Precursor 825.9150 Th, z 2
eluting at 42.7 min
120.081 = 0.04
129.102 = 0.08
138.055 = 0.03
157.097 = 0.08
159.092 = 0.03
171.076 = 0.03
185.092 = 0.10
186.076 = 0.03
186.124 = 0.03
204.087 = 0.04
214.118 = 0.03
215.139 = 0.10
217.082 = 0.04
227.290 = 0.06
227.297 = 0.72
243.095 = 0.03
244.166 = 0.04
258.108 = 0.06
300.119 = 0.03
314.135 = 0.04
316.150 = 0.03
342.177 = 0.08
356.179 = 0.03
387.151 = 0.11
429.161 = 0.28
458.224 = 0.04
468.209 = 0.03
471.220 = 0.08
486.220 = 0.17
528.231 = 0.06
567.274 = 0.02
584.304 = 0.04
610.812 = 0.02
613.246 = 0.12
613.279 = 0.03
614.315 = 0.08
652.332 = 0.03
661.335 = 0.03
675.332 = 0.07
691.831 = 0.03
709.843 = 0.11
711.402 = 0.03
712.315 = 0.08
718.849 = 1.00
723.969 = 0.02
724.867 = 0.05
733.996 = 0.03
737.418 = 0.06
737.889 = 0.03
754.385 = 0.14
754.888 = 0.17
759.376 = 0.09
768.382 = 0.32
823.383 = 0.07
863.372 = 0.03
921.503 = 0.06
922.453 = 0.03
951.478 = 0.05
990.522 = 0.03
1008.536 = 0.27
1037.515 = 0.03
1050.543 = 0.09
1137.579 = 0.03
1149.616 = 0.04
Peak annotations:
mz,ion
215.14,y2 +VP
1037.52,y10
185.09,b2 +SP
387.15,b4 +SD
486.22,b5 +V
614.32,b6 +K
921.50,b9 +PLP
1008.54,b10 +S
610.81,b12++ +PD
661.34,b13++ +T
718.85,b14++ +D
768.38,b15++ +V
528.23,y5-H2O
712.32,y7-H2O
922.45,y9-H2O
724.87,y14-H2O++
468.21,b5-H2O
990.52,b10-H2O
652.33,b13-H2O++
709.84,b14-H2O++
759.38,b15-H2O++
157.10,a2
458.22,a5
217.08,internal DT
300.12,internal PSD
314.14,internal PDT
316.15,internal TDV
429.16,internal PDTD
613.25,internal PSPDTD
Likeliest peptide: SPSDVKPLPSPDTDVP
Confidence: 98%
PTMs: none; Precursor error: +0.4 ppm; Explained intensity: 58%; Source protein: Glycophorin-A (GYPA, P02724); Location: 121-136; Species: Homo sapiens; Specificity: one end was not made by the enzyme; Order not shown by the fragments: S1-P2, S3-D4, P7-P9, P11-D12

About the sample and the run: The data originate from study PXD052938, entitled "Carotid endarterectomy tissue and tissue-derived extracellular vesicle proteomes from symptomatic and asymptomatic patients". Taxonomy: Homo sapiens. Carotid endarterectomy specimens from symptomatic and asymptomatic patients were dissected into the maximally diseased plaque zone and adjacent marginal zones. Extracellular vesicles were isolated from each region and profiled by label-free proteomics alongside a subset of intact tissues. The aim is to see how the plaque vesicle proteome differs by symptom status and tissue region. The digest was prepared with trypsin. How were the spectra acquired? On Orbitrap Exploris 480, using HCD.